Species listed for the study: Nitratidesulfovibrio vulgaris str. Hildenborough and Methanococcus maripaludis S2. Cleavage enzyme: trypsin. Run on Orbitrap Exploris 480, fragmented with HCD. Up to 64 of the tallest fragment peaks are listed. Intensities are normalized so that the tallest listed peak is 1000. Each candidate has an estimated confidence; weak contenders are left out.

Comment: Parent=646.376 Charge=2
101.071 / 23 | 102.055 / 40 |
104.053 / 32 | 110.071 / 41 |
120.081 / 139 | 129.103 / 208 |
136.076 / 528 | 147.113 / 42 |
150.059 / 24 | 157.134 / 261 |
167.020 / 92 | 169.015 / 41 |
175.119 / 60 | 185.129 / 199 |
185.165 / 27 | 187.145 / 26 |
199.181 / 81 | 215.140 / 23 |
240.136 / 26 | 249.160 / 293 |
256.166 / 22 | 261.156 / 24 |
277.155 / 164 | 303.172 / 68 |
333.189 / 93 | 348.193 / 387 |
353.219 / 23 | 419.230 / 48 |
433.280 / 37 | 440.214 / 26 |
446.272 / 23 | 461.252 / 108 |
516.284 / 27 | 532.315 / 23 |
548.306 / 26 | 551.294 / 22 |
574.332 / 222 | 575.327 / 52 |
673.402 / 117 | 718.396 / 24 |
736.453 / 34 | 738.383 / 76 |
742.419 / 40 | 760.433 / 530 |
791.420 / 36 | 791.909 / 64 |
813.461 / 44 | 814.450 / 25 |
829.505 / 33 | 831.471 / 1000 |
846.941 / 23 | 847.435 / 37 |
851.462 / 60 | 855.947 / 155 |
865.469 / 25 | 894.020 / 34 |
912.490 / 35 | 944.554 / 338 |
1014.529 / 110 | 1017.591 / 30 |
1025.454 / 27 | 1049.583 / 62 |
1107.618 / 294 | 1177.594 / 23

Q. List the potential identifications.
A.
1) AIYIASVLQGTR (99%)

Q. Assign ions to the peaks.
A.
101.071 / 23 immonium Q | 102.055 / 40 n/a |
104.053 / 32 n/a | 110.071 / 41 n/a |
120.081 / 139 n/a | 129.103 / 208 n/a |
136.076 / 528 immonium Y | 147.113 / 42 n/a |
150.059 / 24 n/a | 157.134 / 261 a2 |
167.020 / 92 n/a | 169.015 / 41 n/a |
175.119 / 60 y1 | 185.129 / 199 b2 |
185.165 / 27 n/a | 187.145 / 26 n/a |
199.181 / 81 n/a | 215.140 / 23 n/a |
240.136 / 26 n/a | 249.160 / 293 internal-IY-CO |
256.166 / 22 n/a | 261.156 / 24 n/a |
277.155 / 164 internal-IY | 303.172 / 68 n/a |
333.189 / 93 y3 | 348.193 / 387 b3 |
353.219 / 23 n/a | 419.230 / 48 n/a |
433.280 / 37 n/a | 440.214 / 26 n/a |
446.272 / 23 n/a | 461.252 / 108 y4 |
516.284 / 27 n/a | 532.315 / 23 b5 |
548.306 / 26 n/a | 551.294 / 22 n/a |
574.332 / 222 y5 | 575.327 / 52 n/a |
673.402 / 117 y6 | 718.396 / 24 n/a |
736.453 / 34 n/a | 738.383 / 76 n/a |
742.419 / 40 y7-H2O | 760.433 / 530 y7 |
791.420 / 36 n/a | 791.909 / 64 n/a |
813.461 / 44 y8-H2O | 814.450 / 25 y8-NH3 |
829.505 / 33 n/a | 831.471 / 1000 y8 |
846.941 / 23 n/a | 847.435 / 37 n/a |
851.462 / 60 n/a | 855.947 / 155 n/a |
865.469 / 25 n/a | 894.020 / 34 n/a |
912.490 / 35 n/a | 944.554 / 338 y9 |
1014.529 / 110 n/a | 1017.591 / 30 n/a |
1025.454 / 27 n/a | 1049.583 / 62 n/a |
1107.618 / 294 y10 | 1177.594 / 23 n/a

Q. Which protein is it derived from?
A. Transcription initiation factor IIB (tfb, Q6M176, Methanococcus maripaludis), residues 294 to 305.

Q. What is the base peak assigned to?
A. The peak at m/z 831.471 comes from y8, that is, the last 8 residues (ASVLQGTR), charge 1+.

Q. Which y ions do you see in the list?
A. y1, y3, y4, y5, y6, y7, y8, y9 and y10.

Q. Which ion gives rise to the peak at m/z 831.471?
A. The ion y8 gives the peak at m/z 831.471; it corresponds to the last 8 residues (ASVLQGTR), charge 1+.